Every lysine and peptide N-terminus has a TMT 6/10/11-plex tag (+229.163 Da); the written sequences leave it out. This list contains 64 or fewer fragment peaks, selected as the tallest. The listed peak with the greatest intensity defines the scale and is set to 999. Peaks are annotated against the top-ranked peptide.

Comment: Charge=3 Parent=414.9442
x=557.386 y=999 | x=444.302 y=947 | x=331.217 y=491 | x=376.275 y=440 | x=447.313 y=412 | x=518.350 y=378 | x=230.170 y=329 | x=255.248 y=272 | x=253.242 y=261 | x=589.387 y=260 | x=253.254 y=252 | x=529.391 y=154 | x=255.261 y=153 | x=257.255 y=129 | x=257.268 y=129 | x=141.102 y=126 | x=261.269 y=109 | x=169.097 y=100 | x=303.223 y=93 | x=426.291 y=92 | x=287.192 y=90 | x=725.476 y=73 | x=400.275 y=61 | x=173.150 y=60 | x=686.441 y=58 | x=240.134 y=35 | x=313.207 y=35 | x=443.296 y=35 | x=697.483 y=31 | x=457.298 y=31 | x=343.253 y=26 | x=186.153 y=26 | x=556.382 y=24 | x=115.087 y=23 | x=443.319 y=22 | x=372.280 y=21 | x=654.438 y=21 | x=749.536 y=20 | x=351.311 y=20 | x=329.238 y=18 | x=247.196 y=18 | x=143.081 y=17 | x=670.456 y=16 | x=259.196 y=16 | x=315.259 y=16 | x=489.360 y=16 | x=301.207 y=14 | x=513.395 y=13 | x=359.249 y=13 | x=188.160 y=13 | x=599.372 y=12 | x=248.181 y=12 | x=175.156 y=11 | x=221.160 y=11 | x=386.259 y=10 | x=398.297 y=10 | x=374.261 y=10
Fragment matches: 376.275 y1 +K | 447.313 y2 +A | 518.350 y3 +A | 589.387 y4 +A | 686.441 y5 +P | 331.217 b1 +T | 444.302 b2 +L | 557.386 b3 +L | 654.438 b4 +P | 725.476 b5 +A | 359.249 y1-NH3 | 426.291 b2-H2O | 303.223 a1 | 529.391 a3 | 697.483 a5 | 115.087 int AA-CO | 141.102 int PA-CO | 143.081 int AA | 169.097 int PA | 240.134 int PAA | 230.170 whole tag
Likeliest peptide: TLLPAAAK (99%)
Formula: C52[13C]8H105N11[15N]2O14 | Explained intensity: 72% | Precursor neutral mass: 1241.811 Da | Order not shown by the fragments: none

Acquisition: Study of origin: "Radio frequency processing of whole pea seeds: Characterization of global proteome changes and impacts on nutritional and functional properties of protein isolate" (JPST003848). This sample is of Lathyrus oleraceus subsp. oleraceus origin. Sample details: material: seed protein isolate. Proteolysis was carried out with trypsin. Instrument used: Q Exactive.